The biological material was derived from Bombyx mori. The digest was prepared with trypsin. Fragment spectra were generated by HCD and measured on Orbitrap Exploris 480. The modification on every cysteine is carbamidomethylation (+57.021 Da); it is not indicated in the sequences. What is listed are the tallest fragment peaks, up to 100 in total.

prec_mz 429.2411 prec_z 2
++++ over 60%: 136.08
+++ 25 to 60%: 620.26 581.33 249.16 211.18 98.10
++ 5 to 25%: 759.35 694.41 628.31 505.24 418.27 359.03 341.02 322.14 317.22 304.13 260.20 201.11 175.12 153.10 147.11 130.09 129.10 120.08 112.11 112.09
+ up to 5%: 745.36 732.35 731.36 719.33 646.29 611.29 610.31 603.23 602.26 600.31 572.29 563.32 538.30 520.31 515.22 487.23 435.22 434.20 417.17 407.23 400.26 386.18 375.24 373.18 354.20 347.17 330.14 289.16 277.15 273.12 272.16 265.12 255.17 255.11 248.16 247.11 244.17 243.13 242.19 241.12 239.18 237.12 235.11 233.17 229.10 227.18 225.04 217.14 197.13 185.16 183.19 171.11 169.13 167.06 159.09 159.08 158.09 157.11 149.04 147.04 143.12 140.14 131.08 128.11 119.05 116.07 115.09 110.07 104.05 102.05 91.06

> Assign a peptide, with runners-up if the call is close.
YLYTGLK
Match confidence: firm

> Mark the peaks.
147.11 = y1 | 260.20 = y2 | 317.22 = y3 | 418.27 = y4 | 581.33 = y5 | 694.41 = y6 | 277.15 = b2 | 129.10 = y1-H2O | 130.09 = y1-NH3 | 242.19 = y2-H2O | 400.26 = y4-H2O | 563.32 = y5-H2O | 249.16 = a2 | 304.13 = internal-YTG-H2O | 322.14 = internal-YTG | 435.22 = internal-LYTG | 136.08 = Y immonium

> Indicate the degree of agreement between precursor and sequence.
From the calculated m/z, 429.2420, an error of -2.1 ppm follows.

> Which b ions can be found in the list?
b2.